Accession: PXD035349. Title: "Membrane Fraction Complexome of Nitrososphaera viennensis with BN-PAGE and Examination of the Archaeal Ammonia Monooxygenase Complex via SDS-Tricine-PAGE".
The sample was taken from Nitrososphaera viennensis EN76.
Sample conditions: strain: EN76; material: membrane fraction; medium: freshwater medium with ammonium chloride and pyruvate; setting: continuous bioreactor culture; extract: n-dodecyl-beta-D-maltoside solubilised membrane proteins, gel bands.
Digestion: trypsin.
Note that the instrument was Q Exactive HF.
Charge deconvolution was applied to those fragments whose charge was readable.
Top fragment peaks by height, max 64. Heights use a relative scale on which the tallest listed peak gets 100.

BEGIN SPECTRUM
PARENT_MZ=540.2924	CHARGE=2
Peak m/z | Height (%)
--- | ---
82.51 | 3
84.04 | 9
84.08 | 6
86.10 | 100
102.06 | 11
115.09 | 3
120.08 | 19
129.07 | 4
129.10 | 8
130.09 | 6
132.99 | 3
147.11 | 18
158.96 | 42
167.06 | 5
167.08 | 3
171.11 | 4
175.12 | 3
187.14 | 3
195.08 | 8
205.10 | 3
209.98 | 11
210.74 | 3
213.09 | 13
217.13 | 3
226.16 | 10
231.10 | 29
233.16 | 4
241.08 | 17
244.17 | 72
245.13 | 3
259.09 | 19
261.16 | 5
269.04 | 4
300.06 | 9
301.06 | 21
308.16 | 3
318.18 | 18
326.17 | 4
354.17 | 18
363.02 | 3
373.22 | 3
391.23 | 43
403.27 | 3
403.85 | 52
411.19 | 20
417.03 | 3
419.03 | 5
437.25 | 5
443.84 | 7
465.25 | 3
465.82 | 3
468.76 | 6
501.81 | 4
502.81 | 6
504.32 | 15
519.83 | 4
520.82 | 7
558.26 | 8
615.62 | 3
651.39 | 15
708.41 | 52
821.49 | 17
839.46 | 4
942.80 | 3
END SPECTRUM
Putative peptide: EELGFIFPK, probability 99%
Modified residues: none
Chemical formula: C53H78N10O14
Calculated mass: 1078.5699 Da
Precursor error: +0.3 ppm
Intensity explained: 68%
Bonds covered: 7 of 8
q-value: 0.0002
Species: Nitrososphaera viennensis
Order taken from the database: none
Identified fragments: imm L/I (86.10) | y2 (244.17) | y6 (708.41) | y3 (391.23) | a2 (231.10) | b4-H2O (411.19) | b2 (259.09) | imm F (120.08) | internal-LGF (318.18) | y1 (147.11) | b3-H2O (354.17) | b2-H2O (241.08) | y7 (821.49) | y4 (504.32) | y5 (651.39) | a1 (102.06) | y2-H2O (226.16) | imm E-H2O (84.04) | y1-H2O (129.10) | b5-H2O (558.26) | imm K-NH3 (84.08) | y1-NH3 (130.09) | internal-FI (261.16) | internal-LG (171.11) | internal-FI-CO (233.16) | internal-GFIF (465.25) | internal-GF (205.10) | internal-FP (245.13) | internal-FP-CO (217.13) | y3-H2O (373.22)